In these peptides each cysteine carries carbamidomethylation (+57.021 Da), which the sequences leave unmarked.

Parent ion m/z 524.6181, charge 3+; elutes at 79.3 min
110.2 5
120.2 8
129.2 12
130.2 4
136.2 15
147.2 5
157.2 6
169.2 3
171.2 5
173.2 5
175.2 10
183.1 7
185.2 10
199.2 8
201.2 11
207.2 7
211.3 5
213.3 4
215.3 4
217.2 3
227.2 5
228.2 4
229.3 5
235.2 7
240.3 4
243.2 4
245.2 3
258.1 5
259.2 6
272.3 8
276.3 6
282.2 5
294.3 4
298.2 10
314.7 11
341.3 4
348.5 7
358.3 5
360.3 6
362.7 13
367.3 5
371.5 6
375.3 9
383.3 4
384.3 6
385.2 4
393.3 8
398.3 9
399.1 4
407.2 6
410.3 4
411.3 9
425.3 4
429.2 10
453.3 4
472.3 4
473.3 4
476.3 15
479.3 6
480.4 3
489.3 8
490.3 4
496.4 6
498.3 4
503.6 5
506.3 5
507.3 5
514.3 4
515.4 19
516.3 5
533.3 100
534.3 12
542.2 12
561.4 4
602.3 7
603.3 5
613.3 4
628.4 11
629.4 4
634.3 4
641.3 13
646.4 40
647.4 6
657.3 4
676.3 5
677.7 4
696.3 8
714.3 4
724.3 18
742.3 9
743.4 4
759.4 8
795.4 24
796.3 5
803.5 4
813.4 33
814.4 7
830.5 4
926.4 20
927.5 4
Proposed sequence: CHMLVTALLGTVTR [secure]
Calculated monoisotopic mass: 1570.8324 Da; Matched intensity: 49%; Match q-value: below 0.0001; Species: Salmonella phage; Observed mass: 1570.832 Da
Peak assignments: 175.2 y1, 375.3 y3, 476.3 y4, 533.3 y5, 646.4 y6, 759.4 y7, 830.5 y8, 298.2 b2, 429.2 b3, 542.2 b4, 641.3 b5, 742.3 b6, 813.4 b7, 926.4 b8, 259.2 y2-NH3, 358.3 y3-NH3, 628.4 y6-H2O, 724.3 b6-H2O, 795.4 b7-H2O, 398.3 b7-H2O^2, 534.3 y5 iso1, 647.4 y6 iso1, 743.4 b6 iso1, 796.3 b7-H2O iso1, 814.4 b7 iso1, 927.5 b8 iso1

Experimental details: This one is from Salmonella phage SPN3US. Conditions of this sample: material: cells; medium: M9CA medium with glucose. Digestion protease: trypsin. Spectra were acquired on Orbitrap Fusion Lumos. Fragment m/z values are accurate only to about 0.5.